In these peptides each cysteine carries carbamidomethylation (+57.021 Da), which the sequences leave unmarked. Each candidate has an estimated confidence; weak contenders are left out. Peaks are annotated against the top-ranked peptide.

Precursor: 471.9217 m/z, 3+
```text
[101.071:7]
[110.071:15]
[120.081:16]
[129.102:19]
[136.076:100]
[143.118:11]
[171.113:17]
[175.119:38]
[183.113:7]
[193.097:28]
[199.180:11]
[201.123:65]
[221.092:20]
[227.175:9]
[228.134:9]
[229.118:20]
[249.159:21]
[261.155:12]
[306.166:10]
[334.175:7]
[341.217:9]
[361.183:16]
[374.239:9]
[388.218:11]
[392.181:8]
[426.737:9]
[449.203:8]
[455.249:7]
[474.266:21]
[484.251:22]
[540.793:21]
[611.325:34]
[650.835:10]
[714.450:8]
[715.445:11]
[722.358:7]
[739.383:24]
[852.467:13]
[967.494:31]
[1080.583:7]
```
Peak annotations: 175.119 -> y1 | 361.183 -> y3 | 474.266 -> y4 | 611.325 -> y5 | 306.166 -> y5^2+ | 739.383 -> y6 | 852.467 -> y7 | 426.737 -> y7^2+ | 967.494 -> y8 | 484.251 -> y8^2+ | 1080.583 -> y9 | 540.793 -> y9^2+ | 650.835 -> y11^2+ | 171.113 -> b2 | 334.175 -> b3 | 722.358 -> y6-17 | 143.118 -> a2 | 193.097 -> internal-GY-28 | 201.123 -> internal-ID-28 | 221.092 -> internal-GY | 229.118 -> internal-ID | 392.181 -> internal-YID | 449.203 -> internal-GYID | 101.071 -> Imm-Q | 110.071 -> Imm-H | 136.076 -> Imm-Y
Putative IDs:
  LGYIDIQHLADR, probability 99%
Modified residues: none | Chemical formula: C63H100N18O19 | Calculated monoisotopic mass: 1412.7412 Da | Precursor error: +1.5 ppm | Bonds covered: 10 of 11 | Organism: Thermoclostridium stercorarium | Neutral mass: 1412.743 Da

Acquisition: The digestion used trypsin. The peptide ions were fragmented by HCD; the mass spectrometer was Q Exactive.